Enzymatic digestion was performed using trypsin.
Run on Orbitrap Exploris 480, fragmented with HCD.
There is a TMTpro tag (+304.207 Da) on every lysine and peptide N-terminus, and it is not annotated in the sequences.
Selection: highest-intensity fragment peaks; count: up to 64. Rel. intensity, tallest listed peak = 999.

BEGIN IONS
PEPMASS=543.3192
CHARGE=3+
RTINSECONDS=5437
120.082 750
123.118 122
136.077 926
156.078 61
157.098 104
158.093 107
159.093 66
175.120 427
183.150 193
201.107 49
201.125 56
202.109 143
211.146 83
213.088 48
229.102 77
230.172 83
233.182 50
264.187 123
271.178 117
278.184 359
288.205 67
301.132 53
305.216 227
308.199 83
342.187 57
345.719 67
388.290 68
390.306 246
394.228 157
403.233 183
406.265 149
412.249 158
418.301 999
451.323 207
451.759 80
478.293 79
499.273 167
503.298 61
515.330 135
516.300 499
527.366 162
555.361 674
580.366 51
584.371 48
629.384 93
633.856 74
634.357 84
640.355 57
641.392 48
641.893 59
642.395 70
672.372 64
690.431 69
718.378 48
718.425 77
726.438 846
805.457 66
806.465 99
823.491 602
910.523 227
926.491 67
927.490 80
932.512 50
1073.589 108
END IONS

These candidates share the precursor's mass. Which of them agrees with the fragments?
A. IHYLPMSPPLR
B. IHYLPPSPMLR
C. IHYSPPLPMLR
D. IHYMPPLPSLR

Option: C; peptide: IHYSPPLPMLR.

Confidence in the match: 99%
Ions assigned: 175.120 [y(1)], 288.205 [y(2)], 516.300 [y(4)], 629.384 [y(5)], 726.438 [y(6)], 823.491 [y(7)], 412.249 [y(7)++], 910.523 [y(8)], 1073.589 [y(9)], 418.301 [b(1)], 555.361 [b(2)], 278.184 [b(2)++], 718.425 [b(3)], 805.457 [b(4)], 403.233 [b(4)++], 451.759 [b(5)++], 158.093 [y(1)-NH3], 271.178 [y(2)-NH3], 499.273 [y(4)-NH3], 806.465 [y(7)-NH3], 394.228 [b(4)-H2O++], 390.306 [a(1)], 527.366 [a(2)], 690.431 [a(3)], 183.150 [int. PL-CO], 201.107 [int. PM-CO], 211.146 [int. PL], 229.102 [int. PM], 301.132 [int. HY], 308.199 [int. PPL], 342.187 [int. LPM], 136.077 [Y immonium], 305.216 [tag ion]